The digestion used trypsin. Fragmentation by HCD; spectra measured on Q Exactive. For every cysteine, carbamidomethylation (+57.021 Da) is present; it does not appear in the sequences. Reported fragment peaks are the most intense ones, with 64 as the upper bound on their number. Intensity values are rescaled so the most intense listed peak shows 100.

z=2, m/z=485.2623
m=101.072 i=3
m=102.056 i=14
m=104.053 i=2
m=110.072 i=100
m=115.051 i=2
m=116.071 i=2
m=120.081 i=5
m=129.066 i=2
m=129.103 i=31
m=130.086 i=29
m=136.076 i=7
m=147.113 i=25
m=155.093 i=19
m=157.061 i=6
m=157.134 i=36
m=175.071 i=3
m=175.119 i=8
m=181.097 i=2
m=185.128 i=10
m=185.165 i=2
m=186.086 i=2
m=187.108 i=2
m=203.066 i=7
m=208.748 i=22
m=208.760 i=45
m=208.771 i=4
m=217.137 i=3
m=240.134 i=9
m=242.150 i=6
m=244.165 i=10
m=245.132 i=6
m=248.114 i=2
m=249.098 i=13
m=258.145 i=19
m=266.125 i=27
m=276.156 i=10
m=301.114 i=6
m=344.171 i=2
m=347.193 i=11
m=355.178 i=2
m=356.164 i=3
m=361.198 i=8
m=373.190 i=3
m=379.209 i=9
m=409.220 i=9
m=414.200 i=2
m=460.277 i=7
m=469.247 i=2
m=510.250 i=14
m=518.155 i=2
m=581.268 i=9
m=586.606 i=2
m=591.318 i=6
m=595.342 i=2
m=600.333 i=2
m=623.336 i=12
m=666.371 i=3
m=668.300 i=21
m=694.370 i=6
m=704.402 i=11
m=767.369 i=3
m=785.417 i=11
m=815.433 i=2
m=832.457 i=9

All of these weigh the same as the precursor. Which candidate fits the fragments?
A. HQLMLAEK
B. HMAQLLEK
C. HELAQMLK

Answer A: HQLMLAEK. b and y ions matched: 12 for A, 4 for B and 2 for C.

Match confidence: 99%
Annotation: 110.072 imm H | 157.134 int. LA-28 | 129.103 y1-18 | 130.086 y1-17 | 266.125 b2 | 147.113 y1 | 258.145 y2-18 | 510.250 b4 | 102.056 imm E | 249.098 b2-17 | 623.336 b5 | 347.193 y3 | 704.402 y6 | 276.156 y2 | 185.128 int. LA | 379.209 b3 | 832.457 y7 | 361.198 b3-18 | 460.277 y4 | 242.150 int. QL | 694.370 b6 | 591.318 y5 | 245.132 int. LM | 217.137 int. LM-28 | 373.190 int. QLM | 101.072 imm Q | 595.342 a5 | 248.114 b2-18 | 815.433 y7-17 | 104.053 imm M